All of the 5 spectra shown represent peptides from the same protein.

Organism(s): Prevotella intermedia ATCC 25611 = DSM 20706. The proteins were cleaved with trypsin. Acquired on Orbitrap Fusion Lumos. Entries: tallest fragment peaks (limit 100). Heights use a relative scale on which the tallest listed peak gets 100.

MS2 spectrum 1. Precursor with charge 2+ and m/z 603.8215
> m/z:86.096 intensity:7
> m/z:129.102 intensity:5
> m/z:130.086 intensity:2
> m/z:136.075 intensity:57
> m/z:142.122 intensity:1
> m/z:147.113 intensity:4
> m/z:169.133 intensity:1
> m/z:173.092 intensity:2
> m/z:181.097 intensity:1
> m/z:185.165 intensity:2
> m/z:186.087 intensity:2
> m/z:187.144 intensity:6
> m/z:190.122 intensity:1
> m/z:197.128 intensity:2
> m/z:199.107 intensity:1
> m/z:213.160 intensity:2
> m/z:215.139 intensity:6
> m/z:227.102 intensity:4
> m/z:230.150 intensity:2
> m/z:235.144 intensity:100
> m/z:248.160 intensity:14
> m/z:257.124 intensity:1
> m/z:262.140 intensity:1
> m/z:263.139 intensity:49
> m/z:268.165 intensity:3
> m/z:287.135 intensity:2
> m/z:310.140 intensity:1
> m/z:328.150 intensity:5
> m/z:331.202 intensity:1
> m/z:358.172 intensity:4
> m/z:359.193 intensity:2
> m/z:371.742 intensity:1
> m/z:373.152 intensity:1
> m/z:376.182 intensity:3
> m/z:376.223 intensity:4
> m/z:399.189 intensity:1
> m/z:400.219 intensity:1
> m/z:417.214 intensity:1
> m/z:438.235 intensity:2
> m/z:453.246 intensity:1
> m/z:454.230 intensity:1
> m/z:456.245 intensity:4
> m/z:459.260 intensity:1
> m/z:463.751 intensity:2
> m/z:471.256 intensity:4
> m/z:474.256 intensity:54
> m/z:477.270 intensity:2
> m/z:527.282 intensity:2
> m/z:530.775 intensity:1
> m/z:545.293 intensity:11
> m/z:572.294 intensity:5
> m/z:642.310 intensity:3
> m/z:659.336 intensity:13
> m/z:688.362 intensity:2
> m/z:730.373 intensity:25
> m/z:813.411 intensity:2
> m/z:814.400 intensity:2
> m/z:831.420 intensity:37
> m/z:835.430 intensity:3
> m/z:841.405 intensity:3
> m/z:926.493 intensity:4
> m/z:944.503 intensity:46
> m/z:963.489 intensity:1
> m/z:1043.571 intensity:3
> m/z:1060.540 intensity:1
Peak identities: 147.113 is y1 +K | 248.160 is y2 +T | 474.256 is y4 +PE | 545.293 is y5 +A | 659.336 is y6 +N | 730.373 is y7 +A | 831.420 is y8 +T | 944.503 is y9 +L | 1043.571 is y10 +V | 263.139 is b2 +YV | 376.223 is b3 +L | 477.270 is b4 +T | 1060.540 is b10 | 129.102 is y1-H2O | 130.086 is y1-NH3 | 230.150 is y2-H2O | 359.193 is y3-H2O | 456.245 is y4-H2O | 527.282 is y5-H2O | 642.310 is y6-NH3 | 814.400 is y8-NH3 | 926.493 is y9-H2O | 463.751 is y9-H2O++ | 459.260 is b4-H2O | 813.411 is b8-NH3 | 235.144 is a2 | 173.092 is internal TA | 185.165 is internal VL-CO | 186.087 is internal AN | 187.144 is internal LT-CO | 197.128 is internal LT-H2O | 199.107 is internal PE-CO | 213.160 is internal VL | 215.139 is internal LT | 227.102 is internal PE | 257.124 is internal ANA | 287.135 is internal TAN | 310.140 is internal PET-H2O | 328.150 is internal PET | 358.172 is internal TANA | 399.189 is internal APET | 400.219 is internal LTAN | 86.096 is imm(L/I) | 136.075 is imm(Y)
Best candidate: YVLTANAPETK
Reliability: 99%
Further peaks fit a co-eluting peptide: M(+15.99)PQFNVVNDK/2 at m/z 604.29, with 262.140 is y2 | 373.152 is b3 | 376.182 is y3 | 688.362 is y6 | 835.430 is y7 | 963.489 is y8

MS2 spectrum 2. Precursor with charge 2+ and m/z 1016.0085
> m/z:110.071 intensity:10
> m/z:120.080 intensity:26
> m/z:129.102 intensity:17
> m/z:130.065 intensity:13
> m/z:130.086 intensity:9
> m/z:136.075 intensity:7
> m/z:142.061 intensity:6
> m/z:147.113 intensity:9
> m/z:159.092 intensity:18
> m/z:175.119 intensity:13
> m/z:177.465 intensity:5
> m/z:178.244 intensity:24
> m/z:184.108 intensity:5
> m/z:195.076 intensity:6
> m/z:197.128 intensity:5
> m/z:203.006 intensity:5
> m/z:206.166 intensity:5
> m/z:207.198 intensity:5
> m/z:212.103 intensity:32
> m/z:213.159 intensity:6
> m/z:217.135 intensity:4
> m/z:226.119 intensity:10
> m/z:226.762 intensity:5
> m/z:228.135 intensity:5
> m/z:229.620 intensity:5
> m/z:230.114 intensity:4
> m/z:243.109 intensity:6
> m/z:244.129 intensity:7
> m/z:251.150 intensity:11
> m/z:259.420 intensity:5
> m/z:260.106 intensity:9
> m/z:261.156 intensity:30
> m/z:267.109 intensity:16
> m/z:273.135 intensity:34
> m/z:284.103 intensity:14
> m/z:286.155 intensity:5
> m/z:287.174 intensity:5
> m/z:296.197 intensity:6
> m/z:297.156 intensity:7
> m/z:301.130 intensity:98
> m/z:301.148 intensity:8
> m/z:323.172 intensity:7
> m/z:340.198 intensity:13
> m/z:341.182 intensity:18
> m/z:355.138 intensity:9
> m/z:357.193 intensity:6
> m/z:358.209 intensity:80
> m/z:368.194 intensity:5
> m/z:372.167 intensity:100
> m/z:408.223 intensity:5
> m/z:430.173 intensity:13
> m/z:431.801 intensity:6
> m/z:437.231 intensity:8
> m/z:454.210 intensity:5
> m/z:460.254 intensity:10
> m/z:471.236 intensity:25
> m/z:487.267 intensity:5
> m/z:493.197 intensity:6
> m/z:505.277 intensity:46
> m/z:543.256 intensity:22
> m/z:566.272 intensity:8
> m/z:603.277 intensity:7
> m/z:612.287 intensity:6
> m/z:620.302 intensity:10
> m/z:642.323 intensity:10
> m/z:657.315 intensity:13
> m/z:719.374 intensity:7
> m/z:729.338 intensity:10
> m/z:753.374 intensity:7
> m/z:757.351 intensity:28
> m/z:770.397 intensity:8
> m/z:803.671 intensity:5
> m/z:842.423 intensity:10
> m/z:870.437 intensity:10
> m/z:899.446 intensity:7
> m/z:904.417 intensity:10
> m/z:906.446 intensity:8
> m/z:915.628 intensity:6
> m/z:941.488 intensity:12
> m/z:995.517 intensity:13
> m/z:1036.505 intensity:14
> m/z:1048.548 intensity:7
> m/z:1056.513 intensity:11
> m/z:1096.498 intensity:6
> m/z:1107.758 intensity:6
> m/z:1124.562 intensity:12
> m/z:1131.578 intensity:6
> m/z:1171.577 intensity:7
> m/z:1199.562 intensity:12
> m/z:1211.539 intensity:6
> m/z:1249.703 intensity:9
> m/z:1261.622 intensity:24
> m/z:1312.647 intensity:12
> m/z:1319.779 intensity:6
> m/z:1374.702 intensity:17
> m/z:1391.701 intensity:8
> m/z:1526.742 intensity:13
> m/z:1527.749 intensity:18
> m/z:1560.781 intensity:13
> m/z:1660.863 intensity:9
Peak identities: 147.113 is y1 +K | 261.156 is y2 +N | 358.209 is y3 +P | 505.277 is y4 +F | 620.302 is y5 +D | 719.374 is y6 +V | 995.517 is y8 +YL | 1124.562 is y9 +E | 1261.622 is y10 +H | 1374.702 is y11 +L | 1560.781 is y12 +W | 301.130 is b2 +NW | 372.167 is b3 +A | 471.236 is b4 +V | 657.315 is b5 +W | 770.397 is b6 +L | 1036.505 is b8 +HE | 1199.562 is b9 +Y | 1312.647 is b10 +L | 1526.742 is b12 +VD | 129.102 is y1-H2O | 130.086 is y1-NH3 | 244.129 is y2-NH3 | 340.198 is y3-H2O | 341.182 is y3-NH3 | 487.267 is y4-H2O | 603.277 is y5-NH3 | 284.103 is b2-NH3 | 355.138 is b3-NH3 | 454.210 is b4-NH3 | 753.374 is b6-NH3 | 273.135 is a2 | 184.108 is internal PN-CO | 212.103 is internal PN | 213.159 is internal LV | 251.150 is internal LH | 267.109 is internal HE | 286.155 is internal VW | 357.193 is internal WAV | 430.173 is internal HEY | 437.231 is internal WLH | 543.256 is internal LHEY | 566.272 is internal WLHE | 110.071 is imm(H) | 120.080 is imm(F) | 136.075 is imm(Y) | 159.092 is imm(W) | 1527.749 is b12 13C
Best candidate: NWAVWLHEYLVDFPNK
Reliability: 99%

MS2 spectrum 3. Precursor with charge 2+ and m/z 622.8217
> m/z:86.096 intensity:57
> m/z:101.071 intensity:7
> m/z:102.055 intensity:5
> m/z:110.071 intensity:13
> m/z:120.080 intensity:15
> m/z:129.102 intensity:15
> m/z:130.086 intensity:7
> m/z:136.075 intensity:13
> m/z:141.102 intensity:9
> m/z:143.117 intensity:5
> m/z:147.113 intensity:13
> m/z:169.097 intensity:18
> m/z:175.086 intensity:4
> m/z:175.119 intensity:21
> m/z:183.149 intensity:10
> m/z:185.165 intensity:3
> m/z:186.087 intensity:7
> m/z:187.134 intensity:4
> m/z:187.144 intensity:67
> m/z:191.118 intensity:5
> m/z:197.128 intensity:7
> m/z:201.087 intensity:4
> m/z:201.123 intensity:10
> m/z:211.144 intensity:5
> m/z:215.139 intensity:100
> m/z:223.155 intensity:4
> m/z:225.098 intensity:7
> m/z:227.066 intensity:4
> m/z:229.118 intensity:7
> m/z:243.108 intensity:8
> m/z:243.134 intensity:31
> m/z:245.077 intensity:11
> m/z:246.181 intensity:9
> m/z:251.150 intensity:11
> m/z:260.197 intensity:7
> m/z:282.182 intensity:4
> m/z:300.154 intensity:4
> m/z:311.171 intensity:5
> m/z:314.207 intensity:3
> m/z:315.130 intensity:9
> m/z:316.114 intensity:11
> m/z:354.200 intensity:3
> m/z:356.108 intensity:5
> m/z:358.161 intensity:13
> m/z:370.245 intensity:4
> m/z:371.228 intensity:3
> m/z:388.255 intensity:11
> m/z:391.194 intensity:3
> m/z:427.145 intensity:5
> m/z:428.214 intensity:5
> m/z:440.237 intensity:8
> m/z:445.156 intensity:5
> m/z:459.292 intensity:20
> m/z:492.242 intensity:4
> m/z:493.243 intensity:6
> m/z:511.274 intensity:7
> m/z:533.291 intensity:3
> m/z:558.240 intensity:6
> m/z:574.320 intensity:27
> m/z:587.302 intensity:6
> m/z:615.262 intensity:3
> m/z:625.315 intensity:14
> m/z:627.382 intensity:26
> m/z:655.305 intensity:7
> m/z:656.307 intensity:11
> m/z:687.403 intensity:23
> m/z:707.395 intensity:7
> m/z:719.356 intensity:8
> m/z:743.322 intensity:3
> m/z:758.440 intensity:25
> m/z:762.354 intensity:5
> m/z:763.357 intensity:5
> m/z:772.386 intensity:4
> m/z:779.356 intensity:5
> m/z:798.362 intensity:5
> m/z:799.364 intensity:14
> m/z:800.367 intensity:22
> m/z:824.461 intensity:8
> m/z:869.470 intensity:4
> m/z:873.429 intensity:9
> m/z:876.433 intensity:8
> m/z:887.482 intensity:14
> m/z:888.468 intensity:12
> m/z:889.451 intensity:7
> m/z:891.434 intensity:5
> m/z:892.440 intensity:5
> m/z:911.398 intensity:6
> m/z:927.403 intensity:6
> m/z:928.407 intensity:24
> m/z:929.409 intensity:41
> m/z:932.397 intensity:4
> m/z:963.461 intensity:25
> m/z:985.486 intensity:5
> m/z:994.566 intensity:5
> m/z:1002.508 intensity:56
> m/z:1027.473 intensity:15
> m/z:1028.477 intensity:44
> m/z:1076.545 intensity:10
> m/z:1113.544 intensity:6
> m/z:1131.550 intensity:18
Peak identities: 147.113 is y1 +K | 260.197 is y2 +L | 388.255 is y3 +Q | 459.292 is y4 +A | 574.320 is y5 +D | 687.403 is y6 +I | 758.440 is y7 +A | 887.482 is y8 +E | 1002.508 is y9 +D | 1131.550 is y10 +E | 243.134 is b2 +IE | 358.161 is b3 +D | 558.240 is b5 +EA | 129.102 is y1-H2O | 130.086 is y1-NH3 | 370.245 is y3-H2O | 371.228 is y3-NH3 | 869.470 is y8-H2O | 985.486 is y9-NH3 | 493.243 is y9-NH3++ | 1113.544 is y10-H2O | 215.139 is a2 | 300.154 is internal AID | 315.130 is internal DAQ | 316.114 is internal DEA | 428.214 is internal IDAQ | 445.156 is internal EDEA | 86.096 is imm(L/I) | 101.071 is imm(Q) | 102.055 is imm(E)
Best candidate: IEDEAIDAQLK
Reliability: 99%

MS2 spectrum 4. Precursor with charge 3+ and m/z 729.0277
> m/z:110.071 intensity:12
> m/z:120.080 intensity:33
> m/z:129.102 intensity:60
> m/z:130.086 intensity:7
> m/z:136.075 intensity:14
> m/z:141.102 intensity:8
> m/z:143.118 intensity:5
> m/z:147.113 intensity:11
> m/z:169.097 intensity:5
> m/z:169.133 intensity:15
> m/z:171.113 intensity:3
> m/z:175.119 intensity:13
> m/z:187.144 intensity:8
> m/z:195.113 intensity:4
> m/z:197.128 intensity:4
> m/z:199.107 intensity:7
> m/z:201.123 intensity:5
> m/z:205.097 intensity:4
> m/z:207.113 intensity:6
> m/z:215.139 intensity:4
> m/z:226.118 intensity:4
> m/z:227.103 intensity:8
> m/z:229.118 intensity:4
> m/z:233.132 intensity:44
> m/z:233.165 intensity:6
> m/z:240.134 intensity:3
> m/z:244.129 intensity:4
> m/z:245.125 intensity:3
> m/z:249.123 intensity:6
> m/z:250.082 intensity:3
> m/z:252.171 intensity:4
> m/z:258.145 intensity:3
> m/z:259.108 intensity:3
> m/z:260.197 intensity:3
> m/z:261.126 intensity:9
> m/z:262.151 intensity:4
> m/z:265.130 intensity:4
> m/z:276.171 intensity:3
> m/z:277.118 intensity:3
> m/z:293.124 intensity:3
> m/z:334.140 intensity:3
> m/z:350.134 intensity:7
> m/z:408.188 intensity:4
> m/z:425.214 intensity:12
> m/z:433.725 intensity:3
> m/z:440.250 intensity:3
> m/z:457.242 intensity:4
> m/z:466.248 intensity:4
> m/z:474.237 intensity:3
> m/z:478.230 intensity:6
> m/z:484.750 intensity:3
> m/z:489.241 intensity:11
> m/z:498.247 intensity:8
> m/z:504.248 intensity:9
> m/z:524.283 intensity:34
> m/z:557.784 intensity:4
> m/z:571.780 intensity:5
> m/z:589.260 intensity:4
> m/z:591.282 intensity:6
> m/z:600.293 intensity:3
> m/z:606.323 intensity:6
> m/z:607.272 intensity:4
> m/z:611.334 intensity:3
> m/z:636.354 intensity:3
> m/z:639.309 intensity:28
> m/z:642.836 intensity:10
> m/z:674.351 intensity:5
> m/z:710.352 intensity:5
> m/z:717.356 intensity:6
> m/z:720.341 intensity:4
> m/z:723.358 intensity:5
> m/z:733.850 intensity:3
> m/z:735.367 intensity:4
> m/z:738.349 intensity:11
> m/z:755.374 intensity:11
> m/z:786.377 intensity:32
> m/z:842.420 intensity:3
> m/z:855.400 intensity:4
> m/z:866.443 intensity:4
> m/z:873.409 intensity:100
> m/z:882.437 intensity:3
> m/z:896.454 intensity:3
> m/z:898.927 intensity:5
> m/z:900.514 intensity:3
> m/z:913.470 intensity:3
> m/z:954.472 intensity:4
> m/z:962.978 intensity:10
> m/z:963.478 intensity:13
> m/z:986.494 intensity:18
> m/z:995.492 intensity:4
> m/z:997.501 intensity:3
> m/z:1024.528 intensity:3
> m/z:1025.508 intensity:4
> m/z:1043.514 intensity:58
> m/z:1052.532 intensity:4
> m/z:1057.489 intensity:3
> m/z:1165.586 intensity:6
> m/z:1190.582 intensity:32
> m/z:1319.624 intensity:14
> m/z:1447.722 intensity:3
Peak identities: 175.119 is y1 +R | 262.151 is y2 +S | 425.214 is y3 +Y | 524.283 is y4 +V | 639.309 is y5 +D | 786.377 is y6 +F | 873.409 is y7 +S | 986.494 is y8 +I | 1043.514 is y9 +G | 1190.582 is y10 +F | 1319.624 is y11 +E | 1447.722 is y12 +K | 898.927 is y15++ +DSF | 962.978 is y16++ +K | 261.126 is b2 +M(+15.99)I | 195.113 is b3++ +K | 504.248 is b4 +D | 591.282 is b5 +S | 738.349 is b6 +F | 866.443 is b7 +K | 433.725 is b7++ | 995.492 is b8 +E | 498.247 is b8++ | 571.780 is b9++ +F | 600.293 is b10++ +G | 245.125 is y2-NH3 | 408.188 is y3-NH3 | 855.400 is y7-H2O | 1025.508 is y9-H2O | 197.128 is b2-CH4SO | 440.250 is b4-CH4SO | 674.351 is b6-CH4SO | 720.341 is b6-H2O | 489.241 is b8-H2O++ | 233.132 is a2 | 710.352 is a6 | 143.118 is internal GI-CO | 171.113 is internal GI | 201.123 is internal IS | 205.097 is internal FG | 240.134 is internal KE-H2O | 244.129 is internal KD | 249.123 is internal EF-CO | 258.145 is internal KE | 259.108 is internal EF-H2O | 276.171 is internal FK | 277.118 is internal EF | 334.140 is internal EFG | 350.134 is internal DSF | 478.230 is internal KDSF | 120.080 is imm(F) | 136.075 is imm(Y) | 963.478 is y16++ 13C
Best candidate: M(+15.99)IKDSFKEFGISFDVYSR
Reliability: 99%

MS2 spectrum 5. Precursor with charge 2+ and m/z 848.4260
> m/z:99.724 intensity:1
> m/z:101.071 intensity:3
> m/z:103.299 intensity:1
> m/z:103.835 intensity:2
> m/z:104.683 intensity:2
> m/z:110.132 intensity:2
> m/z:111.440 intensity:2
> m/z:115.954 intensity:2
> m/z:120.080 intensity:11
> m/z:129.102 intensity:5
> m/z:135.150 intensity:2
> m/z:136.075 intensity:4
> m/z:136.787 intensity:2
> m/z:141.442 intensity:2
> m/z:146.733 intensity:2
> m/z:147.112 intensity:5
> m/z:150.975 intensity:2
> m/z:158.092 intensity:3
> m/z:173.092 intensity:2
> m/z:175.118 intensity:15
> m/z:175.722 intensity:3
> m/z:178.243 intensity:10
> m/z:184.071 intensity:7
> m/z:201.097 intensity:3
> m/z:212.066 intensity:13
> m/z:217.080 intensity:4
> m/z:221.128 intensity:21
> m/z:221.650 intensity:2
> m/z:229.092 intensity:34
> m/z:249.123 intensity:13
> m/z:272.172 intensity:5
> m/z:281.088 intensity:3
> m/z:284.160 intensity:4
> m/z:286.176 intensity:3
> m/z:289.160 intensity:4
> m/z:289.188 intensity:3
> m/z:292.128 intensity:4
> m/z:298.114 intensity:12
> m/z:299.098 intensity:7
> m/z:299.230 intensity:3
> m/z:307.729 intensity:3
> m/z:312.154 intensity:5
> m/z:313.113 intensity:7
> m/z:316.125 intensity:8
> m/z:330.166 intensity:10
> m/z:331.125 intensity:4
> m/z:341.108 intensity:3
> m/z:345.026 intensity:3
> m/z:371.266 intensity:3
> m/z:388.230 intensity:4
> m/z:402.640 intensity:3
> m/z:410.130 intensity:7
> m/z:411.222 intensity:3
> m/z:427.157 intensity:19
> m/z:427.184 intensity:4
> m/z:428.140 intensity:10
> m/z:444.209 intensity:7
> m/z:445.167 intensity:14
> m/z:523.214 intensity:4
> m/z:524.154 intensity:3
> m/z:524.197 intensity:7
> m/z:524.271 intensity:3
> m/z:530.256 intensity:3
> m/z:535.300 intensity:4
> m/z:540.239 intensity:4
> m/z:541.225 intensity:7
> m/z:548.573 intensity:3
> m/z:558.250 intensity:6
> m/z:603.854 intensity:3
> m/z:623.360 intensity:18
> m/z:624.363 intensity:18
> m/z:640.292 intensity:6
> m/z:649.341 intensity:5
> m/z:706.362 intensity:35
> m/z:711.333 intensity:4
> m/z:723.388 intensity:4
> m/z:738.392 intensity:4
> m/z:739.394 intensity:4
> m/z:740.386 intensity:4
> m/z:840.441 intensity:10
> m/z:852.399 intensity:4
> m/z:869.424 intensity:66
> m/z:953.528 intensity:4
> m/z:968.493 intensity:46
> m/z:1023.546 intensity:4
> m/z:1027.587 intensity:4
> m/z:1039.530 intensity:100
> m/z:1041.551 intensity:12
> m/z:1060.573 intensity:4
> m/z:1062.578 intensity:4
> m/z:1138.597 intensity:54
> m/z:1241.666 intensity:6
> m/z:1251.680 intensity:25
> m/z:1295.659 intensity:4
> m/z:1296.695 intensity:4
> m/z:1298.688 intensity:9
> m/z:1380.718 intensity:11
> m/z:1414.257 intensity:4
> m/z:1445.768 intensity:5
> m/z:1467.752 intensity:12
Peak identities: 175.118 is y1 +R | 289.160 is y2 +N | 388.230 is y3 +V | 535.300 is y4 +F | 649.341 is y5 +N | 706.362 is y6 +G | 869.424 is y7 +Y | 968.493 is y8 +V | 1039.530 is y9 +A | 1138.597 is y10 +V | 1251.680 is y11 +L | 1380.718 is y12 +E | 1467.752 is y13 +S | 229.092 is b2 +NN | 316.125 is b3 +S | 445.167 is b4 +E | 558.250 is b5 +L | 158.092 is y1-NH3 | 852.399 is y7-NH3 | 212.066 is b2-NH3 | 298.114 is b3-H2O | 299.098 is b3-NH3 | 427.157 is b4-H2O | 428.140 is b4-NH3 | 540.239 is b5-H2O | 541.225 is b5-NH3 | 640.292 is b6-NH3 | 711.333 is b7-NH3 | 201.097 is a2 | 530.256 is a5 | 217.080 is internal SE | 312.154 is internal SEL-H2O | 313.113 is internal NSE-H2O | 330.166 is internal SEL | 331.125 is internal NSE | 444.209 is internal NSEL | 120.080 is imm(F) | 136.075 is imm(Y)
Best candidate: NNSELVAVYGNFVNR
Reliability: 99%

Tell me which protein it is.
Methionine--tRNA ligase (metG, A0A2M8TIC0).

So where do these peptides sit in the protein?
MIKDSFKEFGISFDVYSR (82-99), NWAVWLHEYLVDFPNK (345-360), YVLTANAPETK (366-376), NNSELVAVYGNFVNR (389-403), IEDEAIDAQLK (548-558).

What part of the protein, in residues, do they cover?
10% of the sequence (71 out of 687 residues).